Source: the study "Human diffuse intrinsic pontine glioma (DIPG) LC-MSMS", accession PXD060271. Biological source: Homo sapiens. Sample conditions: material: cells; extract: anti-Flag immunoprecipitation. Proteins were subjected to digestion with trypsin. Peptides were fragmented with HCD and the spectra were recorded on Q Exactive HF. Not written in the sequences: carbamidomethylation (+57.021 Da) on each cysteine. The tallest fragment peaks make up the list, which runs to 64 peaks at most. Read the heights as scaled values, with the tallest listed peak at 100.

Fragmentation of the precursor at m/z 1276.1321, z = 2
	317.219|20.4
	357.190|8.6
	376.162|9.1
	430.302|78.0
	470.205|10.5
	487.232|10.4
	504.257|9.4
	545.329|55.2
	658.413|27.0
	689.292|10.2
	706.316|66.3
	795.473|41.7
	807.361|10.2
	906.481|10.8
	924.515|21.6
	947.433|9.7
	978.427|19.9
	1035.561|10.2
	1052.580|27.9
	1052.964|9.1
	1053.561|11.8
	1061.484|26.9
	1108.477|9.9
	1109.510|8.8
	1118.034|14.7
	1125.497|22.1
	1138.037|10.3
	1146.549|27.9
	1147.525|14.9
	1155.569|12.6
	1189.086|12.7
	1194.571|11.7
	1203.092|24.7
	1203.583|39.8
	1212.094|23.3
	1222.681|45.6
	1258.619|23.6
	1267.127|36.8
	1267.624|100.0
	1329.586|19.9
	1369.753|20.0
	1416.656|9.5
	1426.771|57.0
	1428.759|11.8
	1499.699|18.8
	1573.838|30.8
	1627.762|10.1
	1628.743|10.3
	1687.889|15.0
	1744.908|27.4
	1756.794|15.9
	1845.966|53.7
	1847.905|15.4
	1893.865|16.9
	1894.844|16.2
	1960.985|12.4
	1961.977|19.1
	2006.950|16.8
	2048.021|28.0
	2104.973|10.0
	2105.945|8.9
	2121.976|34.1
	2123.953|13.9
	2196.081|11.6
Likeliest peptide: KNNFSDTGNFGFGIQEHIDLGIK
Chance of being right: 99%
Chemical formula: C114H171N31O36 | Calculated monoisotopic mass: 2550.2503 Da | Error: -0.3 ppm | Share of listed intensity explained: 87% | Protein match: Large ribosomal subunit protein uL5 (RPL11, P62913) | Residues: 96-118 | Taxon: Homo sapiens
Labelled peaks: 317.22 -> y(3), 430.30 -> y(4), 545.33 -> y(5), 658.41 -> y(6), 795.47 -> y(7), 924.52 -> y(8), 1052.58 -> y(9), 1222.68 -> y(11), 1369.75 -> y(12), 1426.77 -> y(13), 1573.84 -> y(14), 1687.89 -> y(15), 1744.91 -> y(16), 1845.97 -> y(17), 1960.99 -> y(18), 2048.02 -> y(19), 1212.09 -> y(22)++, 357.19 -> b(3), 504.26 -> b(4), 706.32 -> b(6), 807.36 -> b(7), 978.43 -> b(9), 1125.50 -> b(10), 1329.59 -> b(12), 1499.70 -> b(14), 1627.76 -> b(15), 1756.79 -> b(16), 1893.87 -> b(17), 947.43 -> b(17)++, 2006.95 -> b(18), 2121.98 -> b(19), 1061.48 -> b(19)++, 1118.03 -> b(20)++, 1146.55 -> b(21)++, 1203.09 -> b(22)++, 1035.56 -> y(9)-NH3, 1203.58 -> y(22)-NH3++, 487.23 -> b(4)-NH3, 689.29 -> b(6)-NH3, 1108.48 -> b(10)-NH3, 2104.97 -> b(19)-NH3, 1052.96 -> b(19)-NH3++, 1109.51 -> b(20)-NH3++, 1138.04 -> b(21)-NH3++, 1194.57 -> b(22)-NH3++, 1267.13 -> precursor-H2O++, 1267.62 -> precursor-NH3++, 376.16 -> internal-NNF, 1961.98 -> y(18) isotope